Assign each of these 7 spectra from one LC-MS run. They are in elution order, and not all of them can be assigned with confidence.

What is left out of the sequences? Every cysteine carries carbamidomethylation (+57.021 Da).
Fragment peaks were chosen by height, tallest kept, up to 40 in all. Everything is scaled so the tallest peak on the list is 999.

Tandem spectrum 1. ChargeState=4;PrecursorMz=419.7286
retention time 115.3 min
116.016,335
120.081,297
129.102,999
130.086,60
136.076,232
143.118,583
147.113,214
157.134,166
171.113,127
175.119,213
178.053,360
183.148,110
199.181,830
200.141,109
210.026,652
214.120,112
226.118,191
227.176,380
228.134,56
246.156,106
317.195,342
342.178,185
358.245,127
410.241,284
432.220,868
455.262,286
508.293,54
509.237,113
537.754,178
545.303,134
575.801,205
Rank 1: AGVNLAAVNYHFGSKK (0.80) / other (0.20)
Peak annotations: y(1)-H2O (129.102); imm. F (120.081); b(5) (455.262); imm. Y (136.076); y(1) (147.113); y(10)^2 (575.801); b(4) (342.178); a(3) (200.141); y(1)-NH3 (130.086); b(3) (228.134); b(6)-H2O (508.293)

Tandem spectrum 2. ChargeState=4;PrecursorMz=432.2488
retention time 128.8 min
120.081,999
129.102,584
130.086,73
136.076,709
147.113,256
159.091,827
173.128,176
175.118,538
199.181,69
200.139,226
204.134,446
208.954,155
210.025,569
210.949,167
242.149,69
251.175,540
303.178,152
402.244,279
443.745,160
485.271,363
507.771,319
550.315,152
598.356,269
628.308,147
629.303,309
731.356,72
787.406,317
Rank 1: KADAVLLGAVGGPKWDK isolated at M+1 (0.90)
Chemical formula: C79H129N21O22
Monoisotopic mass: 1723.9621 Da
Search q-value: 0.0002
Peak annotations: imm. W (159.091); y(1)-H2O (129.102); b(5) (485.271); y(10)^2 (507.771); y(7) (787.406); b(6) (598.356); y(1) (147.113); b(2) (200.139); y(8)^2 (443.745); y(1)-NH3 (130.086); int. LGA (242.149)

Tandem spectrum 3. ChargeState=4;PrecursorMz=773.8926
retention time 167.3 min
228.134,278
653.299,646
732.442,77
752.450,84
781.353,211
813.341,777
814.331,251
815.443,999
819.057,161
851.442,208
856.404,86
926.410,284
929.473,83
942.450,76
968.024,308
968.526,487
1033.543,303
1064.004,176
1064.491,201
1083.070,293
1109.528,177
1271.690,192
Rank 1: GRGPVATILVQDGTLRQGDMVLCGSNYGR isolated at M+2 (0.90)
Chemical formula: C129H216N42O42S2
Monoisotopic mass: 3089.5499 Da
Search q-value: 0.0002
Peak annotations: y(7) (813.341); y(6) (653.299); b(19)^2 iso1 (968.526); b(19)^2 (968.024); b(20)^2 (1033.543); b(21)^2 (1083.070); y(8) (926.410); int. VQ (228.134); y(19)^2 (1064.004); b(8) (752.450); y(17)^2 (942.450)

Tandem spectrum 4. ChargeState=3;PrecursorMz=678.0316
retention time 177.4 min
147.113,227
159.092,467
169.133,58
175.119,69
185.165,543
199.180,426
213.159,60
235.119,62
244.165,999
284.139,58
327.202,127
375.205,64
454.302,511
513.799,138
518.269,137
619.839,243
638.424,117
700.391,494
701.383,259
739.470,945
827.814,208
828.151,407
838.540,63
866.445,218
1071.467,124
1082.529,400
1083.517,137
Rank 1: VSTEQATGFANSVTALPIPK isolated at M+1 (0.90)
Chemical formula: C90H147N23O30
Monoisotopic mass: 2030.0684 Da
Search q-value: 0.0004
Peak annotations: y(2) (244.165); y(7) (739.470); y(4) (454.302); y(1) (147.113); y(6) (638.424); y(8) (838.540)

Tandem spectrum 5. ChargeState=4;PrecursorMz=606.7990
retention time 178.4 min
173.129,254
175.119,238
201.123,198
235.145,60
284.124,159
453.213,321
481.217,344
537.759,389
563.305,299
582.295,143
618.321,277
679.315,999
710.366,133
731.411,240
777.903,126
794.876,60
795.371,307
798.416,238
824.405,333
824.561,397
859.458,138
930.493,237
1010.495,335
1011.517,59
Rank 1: HSDSFHLHLPADIENFSELSK isolated at M+1 (0.90)
Chemical formula: C108H159N29O35
Monoisotopic mass: 2422.1553 Da
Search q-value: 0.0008
Peak annotations: b(12)^2 (679.315); b(9)^2 (537.759); b(8)^2 (481.217); y(7) (824.405); b(12)^3 (453.213); y(5) (563.305); int. LS-CO (173.129); int. LS (201.123); int. PAD (284.124); y(6) (710.366)

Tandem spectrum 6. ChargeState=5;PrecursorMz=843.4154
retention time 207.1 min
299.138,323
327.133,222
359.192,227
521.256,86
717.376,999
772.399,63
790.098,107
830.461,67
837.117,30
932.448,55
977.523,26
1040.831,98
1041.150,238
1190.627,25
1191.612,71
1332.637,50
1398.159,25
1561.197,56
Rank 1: YYMTYDNVSGDHSGLKLRQENLLGSYDLFLPVGDTTK isolated at M+3 (0.50) / YYMTYDNVSGDHSGLKLRQEN[Deamidated]LLGSYDLFLPVGDTTK isolated at M+2 (0.05) / other (0.45)
Deamidation and a 13C precursor both add about 1 Da.
Peak annotations (first sequence): y(7) (717.376); a(2) (299.138); y(7)^2 (359.192); b(2) (327.133); y(5) (521.256); y(8) (830.461); y(9) (977.523)

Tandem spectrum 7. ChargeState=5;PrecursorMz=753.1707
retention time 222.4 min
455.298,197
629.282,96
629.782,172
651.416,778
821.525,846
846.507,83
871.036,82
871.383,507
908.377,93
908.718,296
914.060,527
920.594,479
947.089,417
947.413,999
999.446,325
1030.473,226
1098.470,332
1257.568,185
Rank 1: KVNIPVLGVVENMAVHICSNCGHAEHLFGEGGGEK isolated at M+3 (0.55) / other (0.45)
Peak annotations: b(8) (821.525); b(6) (651.416); y(25)^3 (914.060); b(9) (920.594); y(26)^3 (947.089); y(20)^2 (1098.470); b(4) (455.298)

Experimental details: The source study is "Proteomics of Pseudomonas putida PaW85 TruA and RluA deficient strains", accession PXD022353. The sample was sourced from Pseudomonas putida KT2440. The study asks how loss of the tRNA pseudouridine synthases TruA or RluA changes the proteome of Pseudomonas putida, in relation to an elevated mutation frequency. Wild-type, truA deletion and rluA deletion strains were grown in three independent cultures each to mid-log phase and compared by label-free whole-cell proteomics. Digestion of the proteins employed trypsin. Measurements were performed with LTQ Orbitrap XL as the instrument.